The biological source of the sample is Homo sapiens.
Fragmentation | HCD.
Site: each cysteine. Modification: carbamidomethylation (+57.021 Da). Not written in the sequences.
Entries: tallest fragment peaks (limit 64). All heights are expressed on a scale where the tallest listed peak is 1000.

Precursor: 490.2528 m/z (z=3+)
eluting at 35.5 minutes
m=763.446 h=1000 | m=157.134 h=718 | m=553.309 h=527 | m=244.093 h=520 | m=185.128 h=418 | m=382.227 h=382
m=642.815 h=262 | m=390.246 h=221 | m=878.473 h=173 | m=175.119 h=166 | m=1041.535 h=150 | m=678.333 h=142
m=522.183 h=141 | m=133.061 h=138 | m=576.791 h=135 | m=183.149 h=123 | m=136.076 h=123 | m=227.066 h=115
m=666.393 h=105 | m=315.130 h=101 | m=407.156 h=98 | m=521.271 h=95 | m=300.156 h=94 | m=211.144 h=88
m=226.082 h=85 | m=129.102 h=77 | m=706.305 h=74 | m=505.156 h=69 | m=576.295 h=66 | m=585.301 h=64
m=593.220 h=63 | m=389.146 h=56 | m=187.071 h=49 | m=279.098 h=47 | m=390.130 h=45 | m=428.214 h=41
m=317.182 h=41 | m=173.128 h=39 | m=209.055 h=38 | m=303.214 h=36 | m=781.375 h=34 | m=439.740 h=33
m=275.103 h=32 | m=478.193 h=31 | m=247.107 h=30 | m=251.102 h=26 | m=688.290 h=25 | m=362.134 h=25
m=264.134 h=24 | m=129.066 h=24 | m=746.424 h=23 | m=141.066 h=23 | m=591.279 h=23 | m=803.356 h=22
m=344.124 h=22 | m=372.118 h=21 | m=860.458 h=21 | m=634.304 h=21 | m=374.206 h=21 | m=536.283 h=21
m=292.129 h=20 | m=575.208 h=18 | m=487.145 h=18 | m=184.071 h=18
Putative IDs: {"LADQYDPLYSKR": "firm, 99%"}
Chemical formula: C66H101N17O21
Intensity explained: 86%
Marked peaks:
136.076  imm. Y
157.134  a2
175.119  y1
183.149  int(PL-CO)
185.128  b2
187.071  int(AD)
211.144  int(PL)
244.093  int(DQ)
251.102  int(YS)
264.134  int(QY-CO)
279.098  int(YD)
292.129  int(QY)
300.156  b3
303.214  y2
315.130  int(ADQ)
374.206  int(PLY)
382.227  y6^2
390.246  y3
407.156  int(DQY)
428.214  b4
439.740  y7^2
478.193  int(ADQY)
521.271  y8^2
522.183  int(DQYD)
536.283  y4-NH3
553.309  y4
576.295  y9-H2O^2
576.791  y9-NH3^2
585.301  y9^2
591.279  b5
634.304  y10-NH3^2
642.815  y10^2
666.393  y5
678.333  y11^2
688.290  b6-H2O
706.305  b6
746.424  y6-NH3
763.446  y6
803.356  b7
860.458  y7-H2O
878.473  y7
1041.535  y8